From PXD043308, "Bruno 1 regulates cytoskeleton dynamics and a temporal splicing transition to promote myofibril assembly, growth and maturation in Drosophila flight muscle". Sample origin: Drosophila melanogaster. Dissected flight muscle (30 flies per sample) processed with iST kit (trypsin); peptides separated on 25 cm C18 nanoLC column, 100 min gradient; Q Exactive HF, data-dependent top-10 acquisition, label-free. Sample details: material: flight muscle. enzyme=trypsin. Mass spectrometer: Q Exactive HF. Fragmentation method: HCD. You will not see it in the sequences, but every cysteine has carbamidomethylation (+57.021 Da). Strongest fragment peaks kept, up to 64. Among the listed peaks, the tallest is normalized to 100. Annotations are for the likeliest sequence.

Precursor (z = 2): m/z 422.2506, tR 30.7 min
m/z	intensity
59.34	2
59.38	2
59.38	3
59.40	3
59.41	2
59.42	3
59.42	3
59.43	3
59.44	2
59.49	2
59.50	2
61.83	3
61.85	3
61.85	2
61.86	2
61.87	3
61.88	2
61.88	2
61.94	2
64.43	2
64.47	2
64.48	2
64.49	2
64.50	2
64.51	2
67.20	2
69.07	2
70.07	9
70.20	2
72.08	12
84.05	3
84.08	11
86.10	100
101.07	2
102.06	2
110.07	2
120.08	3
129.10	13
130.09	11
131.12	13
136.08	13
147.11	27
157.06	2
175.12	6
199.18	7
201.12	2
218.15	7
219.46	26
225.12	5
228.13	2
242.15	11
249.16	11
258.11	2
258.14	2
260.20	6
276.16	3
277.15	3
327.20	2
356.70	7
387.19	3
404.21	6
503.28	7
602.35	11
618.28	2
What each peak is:
mz,ion
147.11,y(1)+ +K
276.16,y(2)+ +E
404.21,y(3)+ +Q
503.28,y(4)+ +V
602.35,y(5)+ +V
242.15,b(2)+ +IQ
129.10,y(1)-H2O+
130.09,y(1)-NH3+
258.14,y(2)-H2O+
387.19,y(3)-NH3+
356.70,y(6)-H2O++
225.12,b(2)-NH3+
228.13,internal-QV
258.11,internal-QE
327.20,internal-QVV
72.08,immonium V
84.05,immonium E-H2O
84.08,immonium K-NH3
86.10,immonium L/I
101.07,immonium Q
102.06,immonium E
Assignment: IQVVQEK
Posterior probability: 0.99
Competing matches: none
Modifications: none; Molecular formula: C37H66N10O12; Calculated mass: 842.4862 Da; Mass error: +0.6 ppm; Bonds covered: 5 of 6; Protein match: Titin (sls, Q9I7U4); Species: Drosophila melanogaster; Order not fixed by the main ion series: I1-Q2